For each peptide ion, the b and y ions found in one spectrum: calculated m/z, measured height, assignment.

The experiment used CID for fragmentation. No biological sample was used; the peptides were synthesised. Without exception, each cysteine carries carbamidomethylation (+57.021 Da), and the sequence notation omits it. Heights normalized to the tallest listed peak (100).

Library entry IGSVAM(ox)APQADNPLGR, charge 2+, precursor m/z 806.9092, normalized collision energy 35
x=428.25 y=1 = b5
x=442.28 y=14 = y4
x=484.25 y=3 = y9^2+
x=519.77 y=2 = y10^2+
x=556.32 y=16 = y5
x=575.29 y=3 = b6
x=593.29 y=2 = y11^2+
x=628.81 y=15 = y12^2+
x=646.32 y=10 = b7
x=671.35 y=9 = y6
x=678.34 y=3 = y13^2+
x=721.86 y=4 = y14^2+
x=742.38 y=10 = y7
x=743.38 y=3 = b8
x=750.37 y=3 = y15^2+
x=870.44 y=3 = y8
x=871.43 y=4 = b9
x=942.47 y=3 = b10
x=967.50 y=100 = y9
x=1038.53 y=35 = y10
x=1057.50 y=8 = b11
x=1171.54 y=7 = b12
x=1185.57 y=17 = y11
x=1256.61 y=16 = y12
x=1381.68 y=4 = b14
x=1438.70 y=2 = b15

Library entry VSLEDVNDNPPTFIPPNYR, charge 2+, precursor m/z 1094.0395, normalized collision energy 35
x=549.28 y=2 = y4
x=646.33 y=100 = y5
x=759.41 y=7 = y6
x=872.40 y=2 = b8
x=906.48 y=3 = y7
x=986.44 y=9 = b9
x=1104.58 y=3 = y9
x=1201.64 y=25 = y10
x=1281.60 y=1 = b12
x=1315.68 y=4 = y11
x=1428.66 y=3 = b13
x=1430.71 y=2 = y12
x=1541.75 y=51 = b14
x=1544.75 y=3 = y13

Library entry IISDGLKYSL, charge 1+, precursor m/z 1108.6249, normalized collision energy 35
x=382.20 y=1 = y3
x=429.23 y=2 = b4
x=486.26 y=6 = b5
x=510.29 y=7 = y4
x=599.34 y=14 = b6
x=623.38 y=1 = y5
x=680.40 y=14 = y6
x=727.43 y=69 = b7
x=795.42 y=8 = y7
x=882.46 y=13 = y8
x=890.50 y=55 = b8
x=977.53 y=100 = b9
x=995.54 y=12 = y9